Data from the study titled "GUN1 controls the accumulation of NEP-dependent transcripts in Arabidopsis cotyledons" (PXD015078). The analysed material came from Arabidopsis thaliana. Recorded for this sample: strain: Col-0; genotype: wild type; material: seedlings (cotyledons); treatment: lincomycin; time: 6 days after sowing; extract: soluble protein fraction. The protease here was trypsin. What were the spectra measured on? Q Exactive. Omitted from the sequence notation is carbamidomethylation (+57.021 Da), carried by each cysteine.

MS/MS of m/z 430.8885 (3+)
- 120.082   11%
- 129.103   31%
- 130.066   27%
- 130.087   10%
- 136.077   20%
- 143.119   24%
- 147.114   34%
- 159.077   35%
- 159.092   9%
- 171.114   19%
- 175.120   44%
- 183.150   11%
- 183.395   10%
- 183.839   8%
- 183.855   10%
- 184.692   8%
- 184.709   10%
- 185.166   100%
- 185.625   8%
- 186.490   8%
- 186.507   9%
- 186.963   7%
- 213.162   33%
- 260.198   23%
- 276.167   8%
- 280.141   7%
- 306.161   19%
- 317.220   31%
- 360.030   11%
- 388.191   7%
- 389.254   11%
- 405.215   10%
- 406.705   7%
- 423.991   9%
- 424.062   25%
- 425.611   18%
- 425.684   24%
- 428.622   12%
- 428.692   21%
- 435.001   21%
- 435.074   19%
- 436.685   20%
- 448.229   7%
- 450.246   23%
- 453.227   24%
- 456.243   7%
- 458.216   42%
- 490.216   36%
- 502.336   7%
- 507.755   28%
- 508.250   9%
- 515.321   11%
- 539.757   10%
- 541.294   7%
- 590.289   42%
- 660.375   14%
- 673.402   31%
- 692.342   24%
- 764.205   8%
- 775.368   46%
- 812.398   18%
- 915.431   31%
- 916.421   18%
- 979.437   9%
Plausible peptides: {"VLVGM[Oxidation]GQHFMR": "confident"}
Calculated mass: 1289.6373 Da; Error: +4.9 ppm; Bond coverage: 7 of 10; Measured neutral mass: 1289.644 Da; Stretches of unproven order: V1-L2, G4-M5, G6-Q7
Assigned peaks: 175.120 y_1 +R, 306.161 y_2 +M, 453.227 y_3 +F, 590.289 y_4 +H, 775.368 y_6 +GQ, 388.191 y_6²⁺, 979.437 y_8 +GM[Oxidation], 490.216 y_8²⁺, 539.757 y_9²⁺ +V, 213.162 b_2 +VL, 915.431 y_8-CH4SO, 458.216 y_8-CH4SO²⁺, 507.755 y_9-CH4SO²⁺, 185.166 a_2, 120.082 immonium F